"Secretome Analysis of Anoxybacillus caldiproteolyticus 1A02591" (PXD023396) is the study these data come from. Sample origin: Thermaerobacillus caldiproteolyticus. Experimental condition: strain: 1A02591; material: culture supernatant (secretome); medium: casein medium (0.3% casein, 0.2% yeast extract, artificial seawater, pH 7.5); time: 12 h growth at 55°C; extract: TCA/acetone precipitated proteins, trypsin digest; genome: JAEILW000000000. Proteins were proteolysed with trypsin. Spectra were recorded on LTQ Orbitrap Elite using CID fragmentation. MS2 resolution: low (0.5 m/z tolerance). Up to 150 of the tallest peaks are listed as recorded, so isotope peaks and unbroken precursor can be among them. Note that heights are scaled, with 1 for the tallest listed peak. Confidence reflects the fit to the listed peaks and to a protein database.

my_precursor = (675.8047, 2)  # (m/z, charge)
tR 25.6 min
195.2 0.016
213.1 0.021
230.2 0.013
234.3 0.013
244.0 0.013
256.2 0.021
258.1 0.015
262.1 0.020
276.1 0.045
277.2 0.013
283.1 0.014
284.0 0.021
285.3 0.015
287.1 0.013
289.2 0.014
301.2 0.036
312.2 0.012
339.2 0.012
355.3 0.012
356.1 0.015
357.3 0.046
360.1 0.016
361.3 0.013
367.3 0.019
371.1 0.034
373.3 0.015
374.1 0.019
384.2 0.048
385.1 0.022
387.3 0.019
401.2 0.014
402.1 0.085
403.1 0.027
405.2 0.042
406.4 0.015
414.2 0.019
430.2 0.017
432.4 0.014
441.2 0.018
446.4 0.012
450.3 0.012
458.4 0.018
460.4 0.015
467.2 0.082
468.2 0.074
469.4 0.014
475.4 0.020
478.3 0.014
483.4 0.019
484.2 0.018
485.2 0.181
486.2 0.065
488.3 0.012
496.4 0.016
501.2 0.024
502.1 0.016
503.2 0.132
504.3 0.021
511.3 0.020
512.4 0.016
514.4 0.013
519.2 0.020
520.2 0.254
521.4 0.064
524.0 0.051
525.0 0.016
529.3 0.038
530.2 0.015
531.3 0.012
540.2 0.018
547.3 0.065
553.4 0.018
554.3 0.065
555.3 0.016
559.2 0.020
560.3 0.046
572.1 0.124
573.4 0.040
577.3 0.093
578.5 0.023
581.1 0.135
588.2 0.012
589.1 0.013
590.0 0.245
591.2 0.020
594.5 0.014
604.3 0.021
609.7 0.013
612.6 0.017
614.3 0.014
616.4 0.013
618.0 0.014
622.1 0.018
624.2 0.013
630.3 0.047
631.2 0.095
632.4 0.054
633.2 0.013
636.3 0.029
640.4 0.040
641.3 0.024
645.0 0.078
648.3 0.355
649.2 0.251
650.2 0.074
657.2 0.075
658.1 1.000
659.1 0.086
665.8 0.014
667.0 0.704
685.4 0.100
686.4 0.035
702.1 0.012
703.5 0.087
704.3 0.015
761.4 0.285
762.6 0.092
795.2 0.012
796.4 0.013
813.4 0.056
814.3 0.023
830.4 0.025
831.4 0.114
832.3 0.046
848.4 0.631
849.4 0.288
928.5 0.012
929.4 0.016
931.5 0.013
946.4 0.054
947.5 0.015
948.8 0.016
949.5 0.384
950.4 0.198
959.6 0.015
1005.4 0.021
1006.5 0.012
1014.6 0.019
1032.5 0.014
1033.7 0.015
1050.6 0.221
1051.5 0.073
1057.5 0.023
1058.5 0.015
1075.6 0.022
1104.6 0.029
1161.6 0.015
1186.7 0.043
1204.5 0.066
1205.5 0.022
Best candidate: GDQTTSLQDEEK [secure]
Monoisotopic mass: 1349.5947 Da | Error: +0.1 ppm | Share of listed intensity explained: 54% | Measured neutral mass: 1349.595 Da | Order taken from the database: G1-D2
Ions assigned: 667.0 parent-H2O++, 848.4 y7, 949.5 y8, 648.3 y5, 849.4 y7 iso1, 761.4 y6, 520.2 y4, 590.0 y10++, 1050.6 y9, 950.4 y8 iso1, 485.2 b5-H2O, 503.2 b5, 831.4 b8, 685.4 b7-H2O, 631.2 y5-NH3, 402.1 b4, 1051.5 y9 iso1, 1204.5 b11, 521.4 y4 iso1, 813.4 b8-H2O, 946.4 b9, 384.2 b4-H2O, 630.3 y5-H2O, 832.3 b8 iso1, 276.1 y2, 405.2 y3, 301.2 b3, 403.1 b4 iso1, 830.4 y7-H2O, 1057.5 b10-H2O, 1205.5 b11 iso1, 504.3 b5 iso1, 284.0 b3-NH3, 406.4 y3 iso1, 1058.5 b10-H2O iso1, 947.5 b9 iso1